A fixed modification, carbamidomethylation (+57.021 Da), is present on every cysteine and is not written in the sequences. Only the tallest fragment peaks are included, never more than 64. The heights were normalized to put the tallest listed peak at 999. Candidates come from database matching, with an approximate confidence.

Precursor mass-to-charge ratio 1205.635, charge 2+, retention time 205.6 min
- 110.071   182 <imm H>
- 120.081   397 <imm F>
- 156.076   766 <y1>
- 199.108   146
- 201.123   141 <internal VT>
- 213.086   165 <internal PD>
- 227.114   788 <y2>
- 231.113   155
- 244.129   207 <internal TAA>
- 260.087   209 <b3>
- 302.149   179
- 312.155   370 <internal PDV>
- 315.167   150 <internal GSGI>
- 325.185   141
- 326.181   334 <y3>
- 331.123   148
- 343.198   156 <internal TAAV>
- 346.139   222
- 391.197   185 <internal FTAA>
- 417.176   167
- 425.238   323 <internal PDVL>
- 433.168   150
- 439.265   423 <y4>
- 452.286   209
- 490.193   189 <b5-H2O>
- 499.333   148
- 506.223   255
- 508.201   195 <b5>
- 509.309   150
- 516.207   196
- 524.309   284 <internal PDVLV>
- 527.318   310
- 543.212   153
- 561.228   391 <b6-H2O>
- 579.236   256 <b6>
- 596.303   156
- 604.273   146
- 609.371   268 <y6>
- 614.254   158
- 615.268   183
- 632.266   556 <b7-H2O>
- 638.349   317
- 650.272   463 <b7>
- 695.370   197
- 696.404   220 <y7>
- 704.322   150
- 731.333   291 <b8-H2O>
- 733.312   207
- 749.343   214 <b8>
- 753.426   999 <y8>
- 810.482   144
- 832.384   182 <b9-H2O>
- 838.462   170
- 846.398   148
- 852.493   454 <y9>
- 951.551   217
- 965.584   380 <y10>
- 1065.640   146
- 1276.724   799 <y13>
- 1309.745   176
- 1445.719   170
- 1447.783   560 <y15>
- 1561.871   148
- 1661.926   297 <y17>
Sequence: GSDFTAAVTLGNPDVLVGSGILVAH
P(correct): 99%
Matched intensity: 68%
Cleavages seen: 16 of 24
Source protein: Mitochondrial import receptor subunit TOM40 homolog (TOMM40, O96008)
Residues: 196-220
Neutral mass: 2409.255 Da

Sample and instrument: Organism: Homo sapiens. Peptides were fragmented with HCD.